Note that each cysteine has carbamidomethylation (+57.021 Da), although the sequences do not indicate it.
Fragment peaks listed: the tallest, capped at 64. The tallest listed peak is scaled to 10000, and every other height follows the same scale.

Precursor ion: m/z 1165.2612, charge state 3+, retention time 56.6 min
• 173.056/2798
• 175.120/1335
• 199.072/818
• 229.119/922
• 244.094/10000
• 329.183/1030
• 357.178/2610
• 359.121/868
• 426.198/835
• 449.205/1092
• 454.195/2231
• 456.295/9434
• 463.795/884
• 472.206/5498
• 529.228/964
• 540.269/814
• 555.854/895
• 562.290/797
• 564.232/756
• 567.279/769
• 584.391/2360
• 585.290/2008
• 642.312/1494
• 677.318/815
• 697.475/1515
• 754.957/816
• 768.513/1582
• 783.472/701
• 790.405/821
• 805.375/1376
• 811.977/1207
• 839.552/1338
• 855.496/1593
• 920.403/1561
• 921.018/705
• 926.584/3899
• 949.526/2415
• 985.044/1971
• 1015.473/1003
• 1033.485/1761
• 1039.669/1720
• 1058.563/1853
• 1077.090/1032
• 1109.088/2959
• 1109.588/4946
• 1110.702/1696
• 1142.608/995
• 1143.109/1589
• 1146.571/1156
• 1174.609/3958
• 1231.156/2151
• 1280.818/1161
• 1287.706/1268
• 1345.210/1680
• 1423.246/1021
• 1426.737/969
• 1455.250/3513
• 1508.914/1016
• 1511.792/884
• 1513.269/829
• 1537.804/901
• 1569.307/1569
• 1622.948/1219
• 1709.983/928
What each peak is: 173.056 b2; 175.120 y1; 229.119 internal-ID; 244.094 b3; 329.183 a4; 357.178 b4; 449.205 internal-DLGY; 454.195 b5-H2O; 456.295 y4; 463.795 y9 2+; 472.206 b5; 555.854 y11 2+; 567.279 b6-H2O; 584.391 y5; 585.290 b6; 642.312 b7; 697.475 y6; 754.957 y15 2+; 768.513 y7; 783.472 y16 2+; 805.375 b8; 811.977 y17 2+; 839.552 y8; 855.496 y18 2+; 920.403 b9; 921.018 y19 2+; 926.584 y9; 949.526 y20 2+; 985.044 y21 2+; 1015.473 b10-H2O; 1033.485 b10; 1039.669 y10; 1058.563 y22 2+; 1077.090 y23-CH4SO 2+; 1109.088 y23 2+; 1109.588 y23 2+ 13C; 1110.702 y11; 1142.608 y24-CH4SO 2+; 1143.109 y24-CH4SO 2+ 13C; 1146.571 b11; 1174.609 y24 2+; 1231.156 y25 2+; 1280.818 y13; 1345.210 y27 2+; 1423.246 y29-CH4SO 2+; 1426.737 y28 2+; 1455.250 y29 2+; 1508.914 y15; 1511.792 y30 2+; 1569.307 y31 2+; 1622.948 y17; 1709.983 y18
Match: DGAIDLGYDLLMTM(ox)AGMSGGPMGLAISAALKPALR [0.99]
Theoretical neutral mass: 3492.7489 Da | Precursor error: +3.7 ppm | Explained intensity: 91% | From protein: Apolipoprotein F (APOF, Q13790) | Location: 216-250 | Protein's organism: Homo sapiens | Observed mass: 3492.762 Da | Residues the ladder does not order: D1-G2, P21-M22, G23-L24, P32-L34

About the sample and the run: Organism of origin: Homo sapiens. Digestion protease: trypsin. Fragmentation = HCD.